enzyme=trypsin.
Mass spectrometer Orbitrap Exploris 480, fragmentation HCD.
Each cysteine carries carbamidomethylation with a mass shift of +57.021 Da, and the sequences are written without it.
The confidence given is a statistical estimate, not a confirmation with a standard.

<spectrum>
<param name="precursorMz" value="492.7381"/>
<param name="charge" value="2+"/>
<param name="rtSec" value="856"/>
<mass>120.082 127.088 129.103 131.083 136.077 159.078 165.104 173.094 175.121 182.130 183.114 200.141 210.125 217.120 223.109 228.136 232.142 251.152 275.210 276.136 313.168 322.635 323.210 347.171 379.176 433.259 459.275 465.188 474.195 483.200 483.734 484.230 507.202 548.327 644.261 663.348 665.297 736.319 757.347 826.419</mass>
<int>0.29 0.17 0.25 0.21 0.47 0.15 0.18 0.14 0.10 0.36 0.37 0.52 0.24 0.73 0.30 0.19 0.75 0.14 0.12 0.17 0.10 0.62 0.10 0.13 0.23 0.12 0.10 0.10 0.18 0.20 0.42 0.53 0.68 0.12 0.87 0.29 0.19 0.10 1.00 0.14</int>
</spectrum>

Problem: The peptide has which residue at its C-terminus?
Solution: Arginine, i.e. R.

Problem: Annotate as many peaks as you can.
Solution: y1 +R (175.121); y2 +G (232.142); y3 +N[+0.9840] (347.171); y4 +C (507.202); y5 +H (644.261); y5^2+ (322.635); y6 +L (757.347); y6^2+ (379.176); b2 +QV (228.136); b2-18 (210.125); b3-18 (323.210); b6-17 (736.319); a2 (200.141); parent-18^2+ (483.734); parent-17^2+ (484.230); int(LH) (251.152)

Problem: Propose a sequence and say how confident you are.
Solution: QVLHCN[+0.9840]GR
ID confidence: 99%
Next best: none found

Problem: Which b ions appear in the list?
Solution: b2.

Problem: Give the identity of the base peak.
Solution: The peak at m/z 757.347 is y6: the last 6 residues (LHCNGR), charge 1+.